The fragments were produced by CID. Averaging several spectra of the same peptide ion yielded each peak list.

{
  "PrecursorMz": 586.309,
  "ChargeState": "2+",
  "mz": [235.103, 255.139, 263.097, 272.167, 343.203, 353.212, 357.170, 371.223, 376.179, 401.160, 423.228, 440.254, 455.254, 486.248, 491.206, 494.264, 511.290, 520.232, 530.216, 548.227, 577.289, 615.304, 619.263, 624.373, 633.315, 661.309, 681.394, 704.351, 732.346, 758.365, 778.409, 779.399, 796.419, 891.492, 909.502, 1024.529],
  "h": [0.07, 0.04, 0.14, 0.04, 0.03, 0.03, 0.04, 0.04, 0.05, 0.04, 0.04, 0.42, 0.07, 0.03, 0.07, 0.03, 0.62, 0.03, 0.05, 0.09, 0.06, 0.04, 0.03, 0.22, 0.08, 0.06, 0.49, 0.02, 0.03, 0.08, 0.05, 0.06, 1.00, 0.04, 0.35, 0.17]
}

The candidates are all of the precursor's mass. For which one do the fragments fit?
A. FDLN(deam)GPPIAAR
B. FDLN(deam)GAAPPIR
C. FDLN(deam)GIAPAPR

C, i.e. FDLN(deam)GIAPAPR. b and y ions with a match: 10 for A, 11 for B and 16 for C.

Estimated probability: 99%
What each peak is: 235.103 [a2]; 255.139 [y2-NH3]; 263.097 [b2]; 272.167 [y2]; 343.203 [y3]; 353.212 [internal-IAPA]; 357.170 [internal-N(deam)GIA]; 376.179 [b3]; 401.160 [internal-DLN(deam)G]; 423.228 [y4-NH3]; 440.254 [y4]; 455.254 [y9(2+)]; 491.206 [b4]; 494.264 [y5-NH3]; 511.290 [y5]; 520.232 [a5]; 530.216 [b5-H2O]; 548.227 [b5]; 577.289 [p-H2O(2+)]; 624.373 [y6]; 633.315 [a6]; 661.309 [b6]; 681.394 [y7]; 704.351 [a7]; 732.346 [b7]; 779.399 [y8-NH3]; 796.419 [y8]; 909.502 [y9]; 1024.529 [y10]